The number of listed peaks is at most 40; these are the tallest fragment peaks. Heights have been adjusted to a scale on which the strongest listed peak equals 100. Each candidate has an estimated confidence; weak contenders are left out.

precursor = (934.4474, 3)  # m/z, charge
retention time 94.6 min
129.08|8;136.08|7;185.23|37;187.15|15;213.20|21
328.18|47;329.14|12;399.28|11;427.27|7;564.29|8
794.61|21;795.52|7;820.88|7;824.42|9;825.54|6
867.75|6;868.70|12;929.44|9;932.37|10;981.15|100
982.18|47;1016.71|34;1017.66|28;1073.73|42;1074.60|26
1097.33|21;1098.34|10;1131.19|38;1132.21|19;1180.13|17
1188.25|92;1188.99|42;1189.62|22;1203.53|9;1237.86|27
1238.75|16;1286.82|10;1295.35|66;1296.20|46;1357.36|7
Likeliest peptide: VLDVNDNAPEFPRFYEAFICENAK (99%)
Modified residues: none
Calculated mass: 2800.3167 Da
Explained intensity: 60%
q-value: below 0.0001
From protein: Cadherin-20 (Cdh20, Q9Z0M3)
Protein positions: 484-507
Stretches of unproven order: V1-L2, P12-A17, F18-I19, C20-K24
Fragment ions:
y1-H2O: 129.08
Imm-Y: 136.08
a2: 185.23
b2: 213.20
b3: 328.18
a4: 399.28
b4: 427.27
y5: 564.29
y13^2: 794.61
y7: 824.42
y14^2: 867.75
y15^2: 932.37
y16^2: 981.15
y17^2: 1016.71
y18^2: 1073.73
y19^2: 1131.19
y20^2: 1188.25
y21^2: 1237.86
y22^2: 1295.35

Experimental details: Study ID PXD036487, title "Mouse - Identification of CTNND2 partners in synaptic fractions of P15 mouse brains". The material is from Mus musculus. Sample details: strain: Swiss; material: brain synaptic membrane fraction; time: postnatal day 15. Protein digestion was performed with trypsin. Instrument and fragmentation method: Orbitrap Fusion, HCD. Fragment m/z values are accurate only to about 0.5.